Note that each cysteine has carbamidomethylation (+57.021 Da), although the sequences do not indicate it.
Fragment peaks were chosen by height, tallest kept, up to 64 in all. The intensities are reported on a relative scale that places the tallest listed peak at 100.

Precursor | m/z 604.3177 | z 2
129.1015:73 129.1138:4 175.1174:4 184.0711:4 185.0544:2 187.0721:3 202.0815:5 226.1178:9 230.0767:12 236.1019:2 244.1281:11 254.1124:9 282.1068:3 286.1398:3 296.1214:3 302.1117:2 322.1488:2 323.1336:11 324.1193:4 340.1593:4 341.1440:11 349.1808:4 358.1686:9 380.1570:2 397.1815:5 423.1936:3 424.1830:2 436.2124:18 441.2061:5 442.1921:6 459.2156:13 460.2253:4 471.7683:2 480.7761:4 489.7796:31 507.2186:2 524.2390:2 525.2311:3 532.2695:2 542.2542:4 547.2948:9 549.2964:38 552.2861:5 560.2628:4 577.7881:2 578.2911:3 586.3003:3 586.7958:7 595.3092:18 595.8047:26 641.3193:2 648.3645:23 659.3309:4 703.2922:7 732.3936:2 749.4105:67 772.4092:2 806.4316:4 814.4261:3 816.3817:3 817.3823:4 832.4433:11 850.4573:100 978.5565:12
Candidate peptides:
- NDKTTVLSSSR [very high, 99%]
Modifications: none
Molecular formula: C48H86N16O20
Calculated mass: 1206.6204 Da
Explained intensity: 70%
Cleavages seen: 9 of 10
Taxon: Caenorhabditis elegans
Neutral mass: 1206.621 Da
Residues whose order the peaks leave open: none
Peaks accounted for: 175.1174 = y1, 349.1808 = y3, 436.2124 = y4, 549.2964 = y5, 648.3645 = y6, 749.4105 = y7, 850.4573 = y8, 978.5565 = y9, 489.7796 = y9++, 547.2948 = y10++, 230.0767 = b2, 358.1686 = b3, 459.2156 = b4, 560.2628 = b5, 659.3309 = b6, 772.4092 = b7, 532.2695 = y5-NH3, 832.4433 = y8-H2O, 480.7761 = y9-H2O++, 340.1593 = b3-H2O, 341.1440 = b3-NH3, 441.2061 = b4-H2O, 442.1921 = b4-NH3, 542.2542 = b5-H2O, 641.3193 = b6-H2O, 202.0815 = a2, 595.3092 = prec-H2O++, 595.8047 = prec-NH3++, 244.1281 = int(DK), 129.1138 = R immonium

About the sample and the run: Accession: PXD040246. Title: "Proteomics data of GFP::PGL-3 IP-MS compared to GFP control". In terms of species, the sample is from Caenorhabditis elegans. Conditions of this sample: material: embryos; treatment: heat stress (26 °C); extract: GFP-Trap immunoprecipitation. Protease for the digest: trypsin. Instrument and fragmentation method: Orbitrap Exploris 480, HCD.